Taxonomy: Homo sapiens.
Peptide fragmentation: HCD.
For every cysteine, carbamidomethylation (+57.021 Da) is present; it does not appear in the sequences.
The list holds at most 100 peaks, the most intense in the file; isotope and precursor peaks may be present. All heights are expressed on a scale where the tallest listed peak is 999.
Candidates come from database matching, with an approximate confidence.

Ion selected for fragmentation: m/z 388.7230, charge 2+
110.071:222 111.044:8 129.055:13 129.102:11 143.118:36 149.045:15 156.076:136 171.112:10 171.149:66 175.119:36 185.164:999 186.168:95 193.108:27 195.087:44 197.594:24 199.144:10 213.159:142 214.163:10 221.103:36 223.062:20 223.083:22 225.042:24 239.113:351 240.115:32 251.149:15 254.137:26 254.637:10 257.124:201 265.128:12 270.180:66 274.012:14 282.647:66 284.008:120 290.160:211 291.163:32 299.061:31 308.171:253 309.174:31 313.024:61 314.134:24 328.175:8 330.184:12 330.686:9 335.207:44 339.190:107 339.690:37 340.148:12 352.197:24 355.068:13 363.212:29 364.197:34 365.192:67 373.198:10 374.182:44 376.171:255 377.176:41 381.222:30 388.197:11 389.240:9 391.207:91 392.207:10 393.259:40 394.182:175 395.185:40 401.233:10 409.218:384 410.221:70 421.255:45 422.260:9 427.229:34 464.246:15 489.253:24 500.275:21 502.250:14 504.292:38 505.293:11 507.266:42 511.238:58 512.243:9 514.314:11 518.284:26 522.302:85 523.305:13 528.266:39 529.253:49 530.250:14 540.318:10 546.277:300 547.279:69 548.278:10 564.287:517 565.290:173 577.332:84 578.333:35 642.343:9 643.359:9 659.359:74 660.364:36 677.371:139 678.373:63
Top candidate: VLGLHTH
Reliability: 0.99
Competing matches: nothing close
Elemental formula: C35H57N11O9; Theoretical neutral mass: 775.4341 Da; Precursor mass error: -3.4 ppm; Explained intensity: 74%; Bond coverage: 6 of 6; From protein: Zinc transporter ZIP4 (SLC39A4, Q6P5W5); Stretches of unproven order: none
Ion assignments:
110.071: Imm-H
143.118: int. LG-CO
156.076: y1
171.112: int. LG
185.164: a2
186.168: a2 iso1
213.159: b2
214.163: b2 iso1
239.113: y2-H2O
240.115: y2-H2O iso1
251.149: int. LH
254.137: y4++
254.637: y4++ iso1
257.124: y2
270.180: b3
282.647: y5++
308.171: int. GLH
309.174: int. GLH iso1
330.184: y6-H2O++
330.686: y6-H2O++ iso1
339.190: y6++
339.690: y6++ iso1
352.197: int. LHT
376.171: y3-H2O
377.176: y3-H2O iso1
394.182: y3
395.185: y3 iso1
409.218: int. GLHT
410.221: int. GLHT iso1
421.255: int. LGLH
422.260: int. LGLH iso1
489.253: y4-H2O
507.266: y4
546.277: y5-H2O
547.279: y5-H2O iso1
548.278: y5-H2O iso2
564.287: y5
565.290: y5 iso1
659.359: y6-H2O
660.364: y6-H2O iso1
677.371: y6
678.373: y6 iso1